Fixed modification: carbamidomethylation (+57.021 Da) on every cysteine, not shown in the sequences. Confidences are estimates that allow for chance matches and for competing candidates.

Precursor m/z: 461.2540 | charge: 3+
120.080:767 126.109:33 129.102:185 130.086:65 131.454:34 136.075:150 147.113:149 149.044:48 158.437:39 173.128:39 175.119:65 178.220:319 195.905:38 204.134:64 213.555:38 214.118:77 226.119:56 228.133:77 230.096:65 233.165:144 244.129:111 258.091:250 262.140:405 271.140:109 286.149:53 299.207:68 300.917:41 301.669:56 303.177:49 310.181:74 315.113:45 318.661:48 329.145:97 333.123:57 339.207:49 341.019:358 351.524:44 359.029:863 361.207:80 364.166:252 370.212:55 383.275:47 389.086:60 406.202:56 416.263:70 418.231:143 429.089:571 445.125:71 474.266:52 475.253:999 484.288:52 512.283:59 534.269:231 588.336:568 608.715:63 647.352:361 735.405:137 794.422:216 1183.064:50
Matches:
1. YK[+114.0429]QIFLGGVDK: high
Mods: a diglycine remnant of ubiquitin on K2 | Molecular formula: C64H100N16O18 | Mass error: +0.0 ppm | Backbone bonds with an ion: 8 of 10 | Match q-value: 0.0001 | Observed mass: 1380.740 Da | Order not fixed by the main ion series: Y1-Q3
Fragment ions:
120.080 767 imm. F
126.109 33 ?
129.102 185 y1-H2O
130.086 65 y1-NH3
131.454 34 ?
136.075 150 imm. Y
147.113 149 y1
149.044 48 ?
158.437 39 ?
173.128 39 ?
175.119 65 ?
178.220 319 ?
195.905 38 ?
204.134 64 ?
213.555 38 ?
214.118 77 internal GGV
226.119 56 ?
228.133 77 internal LGG
230.096 65 ?
233.165 144 ?
244.129 111 y2-H2O
258.091 250 ?
262.140 405 y2
271.140 109 ?
286.149 53 ?
299.207 68 ?
300.917 41 ?
301.669 56 ?
303.177 49 ?
310.181 74 ?
315.113 45 ?
318.661 48 ?
329.145 97 internal GGVD
333.123 57 ?
339.207 49 ?
341.019 358 ?
351.524 44 ?
359.029 863 ?
361.207 80 y3
364.166 252 ?
370.212 55 ?
383.275 47 ?
389.086 60 ?
406.202 56 ?
416.263 70 ?
418.231 143 y4
429.089 571 ?
445.125 71 ?
474.266 52 ?
475.253 999 y5
484.288 52 internal K[+114.0429]QI
512.283 59 ?
534.269 231 b3
588.336 568 y6
608.715 63 ?
647.352 361 b4
735.405 137 y7
794.422 216 b5
1183.064 50 ?

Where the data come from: The biological material was derived from Homo sapiens. Recorded for this sample: strain: HEK293T; material: cells; genotype: mysterin RING finger and RZ finger mutant (H4014N/H4509A) overexpression; extract: K-ε-GG ubiquitin remnant peptide enrichment. Digestion: trypsin. Mass spectrometer: Orbitrap Fusion Lumos. Fragmentation method: HCD.